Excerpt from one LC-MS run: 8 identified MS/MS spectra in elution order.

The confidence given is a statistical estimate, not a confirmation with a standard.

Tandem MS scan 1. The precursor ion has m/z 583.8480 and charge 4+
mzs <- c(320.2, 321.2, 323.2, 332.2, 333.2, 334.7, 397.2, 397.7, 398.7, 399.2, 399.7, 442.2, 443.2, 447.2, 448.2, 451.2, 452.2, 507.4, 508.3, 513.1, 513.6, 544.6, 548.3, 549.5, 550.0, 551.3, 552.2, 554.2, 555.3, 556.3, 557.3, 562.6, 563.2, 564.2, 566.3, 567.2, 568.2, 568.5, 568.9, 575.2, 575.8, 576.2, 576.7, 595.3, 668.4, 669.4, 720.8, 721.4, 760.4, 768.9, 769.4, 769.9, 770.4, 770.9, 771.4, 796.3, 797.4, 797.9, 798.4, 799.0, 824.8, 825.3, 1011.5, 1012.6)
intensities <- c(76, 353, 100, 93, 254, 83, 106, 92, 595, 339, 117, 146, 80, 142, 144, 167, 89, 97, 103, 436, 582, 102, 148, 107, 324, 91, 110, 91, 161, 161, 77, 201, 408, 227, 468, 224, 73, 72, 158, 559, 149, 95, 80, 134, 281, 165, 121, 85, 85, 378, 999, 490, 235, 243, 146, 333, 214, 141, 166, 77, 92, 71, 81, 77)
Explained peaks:
mz,ion
451.2,y1 +K[TMTpro]
508.3,y2 +G
595.3,y3 +S
769.4,y12^2+
513.1,y12^3+
442.2,b1 +[TMTpro]-H
555.3,b2 +L
668.4,b3 +L
334.7,b3^2+
796.3,b4 +Q
398.7,b4^2+
447.2,b5^2+ +P
544.6,b7^2+ +PP
797.4,b4 iso1
Suggested sequence: [TMTpro]-HLLQPPPRPAQPTSGK[TMTpro]
P(correct): 0.99
Cleavages seen: 9 of 15

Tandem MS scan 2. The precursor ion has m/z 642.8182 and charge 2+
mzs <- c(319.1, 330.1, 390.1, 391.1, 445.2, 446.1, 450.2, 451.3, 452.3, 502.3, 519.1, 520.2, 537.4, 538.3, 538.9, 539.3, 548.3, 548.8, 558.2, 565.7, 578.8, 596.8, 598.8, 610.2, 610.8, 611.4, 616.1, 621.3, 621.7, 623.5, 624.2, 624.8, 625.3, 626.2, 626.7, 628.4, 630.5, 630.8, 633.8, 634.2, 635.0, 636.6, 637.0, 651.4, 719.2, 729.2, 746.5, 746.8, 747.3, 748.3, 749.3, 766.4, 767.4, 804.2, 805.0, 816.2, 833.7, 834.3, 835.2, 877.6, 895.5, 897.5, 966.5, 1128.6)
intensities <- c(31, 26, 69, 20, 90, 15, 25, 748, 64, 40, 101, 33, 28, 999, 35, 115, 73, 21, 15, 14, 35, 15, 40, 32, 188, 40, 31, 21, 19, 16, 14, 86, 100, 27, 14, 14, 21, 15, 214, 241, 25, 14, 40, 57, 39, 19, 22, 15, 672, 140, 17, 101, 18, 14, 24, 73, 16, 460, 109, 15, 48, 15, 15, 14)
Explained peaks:
mz,ion
451.3,y1 +K[TMTpro]
538.3,y2 +S
651.4,y3 +L
766.4,y4 +D
895.5,y5 +E
548.3,y7^2+ +EA
319.1,b2 +[Acetyl]-M[Oxidation]E
390.1,b3 +A
519.1,b4 +E
634.2,b5 +D
747.3,b6 +L
834.3,b7 +S
616.1,b5-H2O
816.2,b7-H2O
633.8,precursor-H2O^2+
391.1,b3 iso1
452.3,y1 iso1
520.2,b4 iso1
635.0,b5 iso1
748.3,b6 iso1
767.4,y4 iso1
835.2,b7 iso1
Suggested sequence: [Acetyl]-M[Oxidation]EAEDLSK[TMTpro]
P(correct): 0.99
Cleavages seen: 7 of 7

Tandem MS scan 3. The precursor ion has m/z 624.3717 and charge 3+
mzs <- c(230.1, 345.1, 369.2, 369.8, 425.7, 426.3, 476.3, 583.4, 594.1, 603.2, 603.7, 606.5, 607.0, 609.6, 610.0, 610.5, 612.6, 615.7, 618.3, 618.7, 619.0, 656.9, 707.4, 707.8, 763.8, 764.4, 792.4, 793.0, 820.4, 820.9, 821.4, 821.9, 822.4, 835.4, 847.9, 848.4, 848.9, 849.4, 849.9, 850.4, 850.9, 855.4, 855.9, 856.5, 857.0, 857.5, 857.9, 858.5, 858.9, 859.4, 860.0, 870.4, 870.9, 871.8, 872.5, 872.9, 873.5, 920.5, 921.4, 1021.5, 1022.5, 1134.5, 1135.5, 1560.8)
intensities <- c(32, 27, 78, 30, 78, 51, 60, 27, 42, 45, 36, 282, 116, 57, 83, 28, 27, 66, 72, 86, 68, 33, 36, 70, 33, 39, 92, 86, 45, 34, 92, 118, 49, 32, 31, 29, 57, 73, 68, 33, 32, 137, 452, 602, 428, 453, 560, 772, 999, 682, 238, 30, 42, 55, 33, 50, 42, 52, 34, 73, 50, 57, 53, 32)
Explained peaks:
mz,ion
345.1,y3 +GLR
920.5,y8
1021.5,y9 +T
1134.5,y10 +I
369.2,b1^2+ +[TMTpro]-K[TMTpro]
476.3,b3^2+ +IT
656.9,b6^2+ +SNC[Carbamidomethyl]
707.4,b7^2+ +T
792.4,b9^2+ +IG
848.9,b10^2+ +L
618.7,precursor-H2O^3+
921.4,y8 iso1
1022.5,y9 iso1
Suggested sequence: [TMTpro]-K[TMTpro]ITSNC[Carbamidomethyl]TIGLR
P(correct): 0.90
Cleavages seen: 8 of 10

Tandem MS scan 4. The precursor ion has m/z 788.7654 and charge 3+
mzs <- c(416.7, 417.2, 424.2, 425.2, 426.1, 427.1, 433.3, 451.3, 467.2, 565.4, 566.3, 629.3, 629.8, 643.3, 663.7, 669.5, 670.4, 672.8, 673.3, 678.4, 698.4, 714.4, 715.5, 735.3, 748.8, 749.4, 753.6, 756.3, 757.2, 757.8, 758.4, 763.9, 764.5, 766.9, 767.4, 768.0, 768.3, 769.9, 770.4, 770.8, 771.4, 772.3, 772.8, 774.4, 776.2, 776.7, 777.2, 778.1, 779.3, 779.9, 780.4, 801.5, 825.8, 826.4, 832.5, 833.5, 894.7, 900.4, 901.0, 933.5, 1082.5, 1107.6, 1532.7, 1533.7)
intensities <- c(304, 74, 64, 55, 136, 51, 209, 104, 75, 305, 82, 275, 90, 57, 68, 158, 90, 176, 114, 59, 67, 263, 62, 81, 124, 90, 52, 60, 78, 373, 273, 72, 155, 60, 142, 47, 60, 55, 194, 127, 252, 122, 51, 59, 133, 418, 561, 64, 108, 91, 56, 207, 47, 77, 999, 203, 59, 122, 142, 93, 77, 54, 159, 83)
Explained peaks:
mz,ion
451.3,y1 +K[TMTpro]
565.4,y2 +N
678.4,y3 +L
735.3,y4 +G
832.5,y5 +P
416.7,y5^2+
933.5,y6 +T
467.2,y6^2+
1107.6,y8 +SS
826.4,y13^2+
433.3,b1 +[TMTpro]-Q
643.3,b3 +PL
714.4,b4 +A
801.5,b5 +S
629.3,b9^2+
672.8,b10^2+ +S
1532.7,b12 +ST
766.9,b12^2+
900.4,b15^2+ +PGL
663.7,b10-H2O^2+
757.8,b12-H2O^2+
566.3,y2 iso1
715.5,b4 iso1
833.5,y5 iso1
1533.7,b12 iso1
Suggested sequence: [TMTpro]-QPLASPC[Carbamidomethyl]QASSTPGLNK[TMTpro]
P(correct): 0.99
Cleavages seen: 12 of 16

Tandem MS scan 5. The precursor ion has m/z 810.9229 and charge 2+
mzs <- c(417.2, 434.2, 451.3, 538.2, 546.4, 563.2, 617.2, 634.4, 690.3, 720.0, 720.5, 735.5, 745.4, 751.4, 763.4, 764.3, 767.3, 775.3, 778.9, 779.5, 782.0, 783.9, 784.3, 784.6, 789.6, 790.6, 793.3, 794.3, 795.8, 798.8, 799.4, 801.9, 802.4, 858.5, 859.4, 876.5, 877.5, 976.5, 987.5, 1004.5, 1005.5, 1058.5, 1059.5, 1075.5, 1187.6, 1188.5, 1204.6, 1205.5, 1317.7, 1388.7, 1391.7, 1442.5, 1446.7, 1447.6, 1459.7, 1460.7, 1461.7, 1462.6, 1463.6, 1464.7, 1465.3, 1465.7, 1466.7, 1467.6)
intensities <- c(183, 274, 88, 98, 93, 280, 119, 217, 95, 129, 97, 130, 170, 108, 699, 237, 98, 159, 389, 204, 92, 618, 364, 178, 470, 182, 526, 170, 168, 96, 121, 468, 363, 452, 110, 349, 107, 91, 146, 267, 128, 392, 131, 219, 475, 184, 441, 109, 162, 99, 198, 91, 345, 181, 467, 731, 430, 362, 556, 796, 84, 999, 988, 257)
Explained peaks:
mz,ion
417.2,y3 +LER
546.4,y4 +E
617.2,y5 +A
858.5,y7 +IQ
987.5,y8 +E
1058.5,y9 +A
1187.6,y10 +E
434.2,b1 +[TMTpro]-E
563.2,b2 +E
634.4,b3 +A
763.4,b4 +E
876.5,b5 +I
1004.5,b6 +Q
1075.5,b7 +A
1204.6,b8 +E
1317.7,b9 +L
1446.7,b10 +E
976.5,a6
745.4,y6 or b4-H2O
801.9,precursor-H2O^2+
764.3,b4 iso1
859.4,y7 iso1
877.5,b5 iso1
1005.5,b6 iso1
1059.5,y9 iso1
1188.5,y10 iso1
1205.5,b8 iso1
1447.6,b10 iso1
Suggested sequence: [TMTpro]-EEAEIQAELER
P(correct): 0.99
Cleavages seen: 10 of 10

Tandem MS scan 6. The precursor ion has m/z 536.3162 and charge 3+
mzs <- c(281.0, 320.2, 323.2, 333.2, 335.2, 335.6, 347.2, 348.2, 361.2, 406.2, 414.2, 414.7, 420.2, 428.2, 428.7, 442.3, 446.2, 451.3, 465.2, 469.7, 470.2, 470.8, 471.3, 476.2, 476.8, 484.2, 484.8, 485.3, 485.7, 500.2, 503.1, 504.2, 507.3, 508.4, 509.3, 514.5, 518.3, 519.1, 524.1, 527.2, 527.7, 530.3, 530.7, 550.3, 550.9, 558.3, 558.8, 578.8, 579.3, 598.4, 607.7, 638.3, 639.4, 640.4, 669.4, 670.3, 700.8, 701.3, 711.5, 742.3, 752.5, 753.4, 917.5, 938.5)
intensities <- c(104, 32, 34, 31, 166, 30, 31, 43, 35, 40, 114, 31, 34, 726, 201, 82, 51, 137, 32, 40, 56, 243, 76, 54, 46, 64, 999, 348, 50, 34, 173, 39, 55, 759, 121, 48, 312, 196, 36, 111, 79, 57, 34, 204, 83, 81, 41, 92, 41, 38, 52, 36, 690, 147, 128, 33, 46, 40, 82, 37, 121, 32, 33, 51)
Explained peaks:
mz,ion
451.3,y1 +K[TMTpro]
508.4,y2 +G
639.4,y3 +M
752.5,y4 +L
938.5,y5 +W
469.7,y5^2+
442.3,b1 +[TMTpro]-H
669.4,b3 +VQ
335.2,b3^2+
428.2,b4^2+ +W
484.8,b5^2+ +L
550.3,b6^2+ +M
578.8,b7^2+ +G
414.2,a1
509.3,y2 iso1
640.4,y3 iso1
670.3,b3 iso1
753.4,y4 iso1
Suggested sequence: [TMTpro]-HVQWLMGK[TMTpro]
P(correct): 0.99
Cleavages seen: 6 of 7

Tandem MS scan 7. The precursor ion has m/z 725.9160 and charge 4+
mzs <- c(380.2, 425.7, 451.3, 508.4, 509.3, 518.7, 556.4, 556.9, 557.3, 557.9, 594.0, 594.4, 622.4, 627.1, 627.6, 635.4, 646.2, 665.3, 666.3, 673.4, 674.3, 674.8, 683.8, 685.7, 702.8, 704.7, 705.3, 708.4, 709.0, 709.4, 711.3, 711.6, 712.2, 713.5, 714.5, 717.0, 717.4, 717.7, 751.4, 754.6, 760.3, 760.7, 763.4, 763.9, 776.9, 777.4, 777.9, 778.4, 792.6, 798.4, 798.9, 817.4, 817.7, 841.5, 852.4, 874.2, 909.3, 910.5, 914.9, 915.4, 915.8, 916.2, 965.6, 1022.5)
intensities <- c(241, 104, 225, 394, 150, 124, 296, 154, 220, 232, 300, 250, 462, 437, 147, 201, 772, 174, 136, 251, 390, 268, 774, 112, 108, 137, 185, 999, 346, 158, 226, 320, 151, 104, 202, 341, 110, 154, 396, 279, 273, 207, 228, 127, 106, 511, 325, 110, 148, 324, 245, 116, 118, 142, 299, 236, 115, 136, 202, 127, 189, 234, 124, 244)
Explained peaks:
mz,ion
451.3,y1 +K[TMTpro]
508.4,y2 +G
622.4,y3 +N
751.4,y4 +E
852.4,y5 +T
965.6,y6 +L
1022.5,y7 +G
674.3,y10^2+ +PEV
916.2,y14^2+
635.4,b6^2+
709.0,b7^2+ +F
777.4,b8^2+ +H
594.0,b10^3+ +PE
627.1,b11^3+ +V
646.2,b12^3+ +G
683.8,b13^3+ +L
798.4,b16^3+ +TEN
509.3,y2 iso1
Suggested sequence: [TMTpro]-K[TMTpro]LYGAQFHPEVGLTENGK[TMTpro]
P(correct): 0.99
Cleavages seen: 12 of 17

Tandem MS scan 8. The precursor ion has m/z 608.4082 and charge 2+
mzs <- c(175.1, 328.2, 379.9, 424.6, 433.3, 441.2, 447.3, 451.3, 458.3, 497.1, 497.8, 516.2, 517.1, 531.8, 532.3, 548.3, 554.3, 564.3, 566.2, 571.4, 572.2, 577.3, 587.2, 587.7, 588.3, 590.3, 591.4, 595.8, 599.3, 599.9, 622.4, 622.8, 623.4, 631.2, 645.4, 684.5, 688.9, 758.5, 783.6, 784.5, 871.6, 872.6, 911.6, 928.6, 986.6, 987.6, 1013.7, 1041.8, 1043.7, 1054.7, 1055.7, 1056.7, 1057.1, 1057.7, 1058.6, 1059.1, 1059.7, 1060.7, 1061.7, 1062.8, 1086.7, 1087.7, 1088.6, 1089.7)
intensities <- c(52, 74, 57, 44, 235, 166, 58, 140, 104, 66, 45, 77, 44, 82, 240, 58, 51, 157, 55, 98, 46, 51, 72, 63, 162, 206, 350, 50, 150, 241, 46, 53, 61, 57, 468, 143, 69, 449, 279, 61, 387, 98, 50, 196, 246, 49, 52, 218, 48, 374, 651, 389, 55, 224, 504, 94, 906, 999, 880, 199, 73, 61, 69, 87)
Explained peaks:
mz,ion
175.1,y1 +R
458.3,y4 +LGL
571.4,y5 +I
684.5,y6 +L
783.6,y7 +V
433.3,b1 +[TMTpro]-Q
532.3,b2 +V
645.4,b3 +L
758.5,b4 +I
871.6,b5 +L
928.6,b6 +G
1041.8,b7 +L
328.2,y3-NH3
441.2,y4-NH3
911.6,b6-NH3
1013.7,a7
599.3,precursor-H2O^2+
572.2,y5 iso1
784.5,y7 iso1
872.6,b5 iso1
Suggested sequence: [TMTpro]-QVLILGLR
P(correct): 0.99
Cleavages seen: 7 of 7

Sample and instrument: Organism: Homo sapiens. Chemical proteomic (activity-based protein profiling) study of bicyclopyrrolidine acrylamide stereoprobes to find proteins they engage stereoselectively in human cancer cells, leading to a TRMT112 ligand that acts only in the METTL5 complex. These runs are fractions of one TMT multiplex from protein-directed ABPP in Ramos cells pretreated with non-alkyne competitors or DMSO and then with stereomatched alkyne probes. The digestion used trypsin. Method used for fragmentation: CID. Fragment masses are of low resolution, good to about 0.5 m/z.